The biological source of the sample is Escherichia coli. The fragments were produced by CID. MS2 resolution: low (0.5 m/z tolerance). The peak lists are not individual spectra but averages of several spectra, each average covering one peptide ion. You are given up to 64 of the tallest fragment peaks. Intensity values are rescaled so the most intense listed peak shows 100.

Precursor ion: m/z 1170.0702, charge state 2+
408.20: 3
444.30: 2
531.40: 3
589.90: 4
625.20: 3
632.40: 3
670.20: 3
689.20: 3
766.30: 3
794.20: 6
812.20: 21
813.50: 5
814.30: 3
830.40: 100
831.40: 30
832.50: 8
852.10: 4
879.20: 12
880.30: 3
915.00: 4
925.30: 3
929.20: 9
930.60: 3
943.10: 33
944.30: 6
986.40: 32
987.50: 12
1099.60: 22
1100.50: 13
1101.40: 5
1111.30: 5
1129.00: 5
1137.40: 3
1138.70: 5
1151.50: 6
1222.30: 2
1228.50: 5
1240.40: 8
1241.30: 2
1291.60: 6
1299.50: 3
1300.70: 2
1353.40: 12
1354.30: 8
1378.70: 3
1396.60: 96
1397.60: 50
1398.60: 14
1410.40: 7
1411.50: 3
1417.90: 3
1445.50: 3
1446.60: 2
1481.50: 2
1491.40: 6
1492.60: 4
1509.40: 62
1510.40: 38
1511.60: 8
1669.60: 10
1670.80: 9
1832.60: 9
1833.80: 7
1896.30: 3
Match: M(ox)EMVYC(cam)LPAELGVPTTSSPLK 75% or MEM(ox)VYC(cam)LPAELGVPTTSSPLK 25%
Localization is not certain.
Protein match: Arginine repressor (argR, P0A6D0)
Organism: Escherichia coli
Annotated peaks for the first candidate:
* 444.30 = y4
* 632.40 = y6
* 830.40 = y8
* 929.20 = y9
* 986.40 = y10
* 1099.60 = y11
* 1228.50 = y12
* 1299.50 = y13
* 1396.60 = y14
* 1669.60 = y16
* 1832.60 = y17
* 670.20 = b5
* 943.10 = b7
* 1111.30 = b9
* 1240.40 = b10
* 1353.40 = b11
* 1410.40 = b12
* 1509.40 = b13
* 1378.70 = y14-H2O
* 925.30 = b7-H2O
* 1222.30 = b10-H2O
* 1491.40 = b13-H2O
* 1481.50 = a13
* 812.20 = b6-H2O or y8-H2O
* 831.40 = y8 isotope
* 987.50 = y10 isotope
* 1100.50 = y11 isotope
* 1241.30 = b10 isotope
* 1300.70 = y13 isotope
* 1354.30 = b11 isotope
* 1397.60 = y14 isotope
* 1411.50 = b12 isotope
* 1510.40 = b13 isotope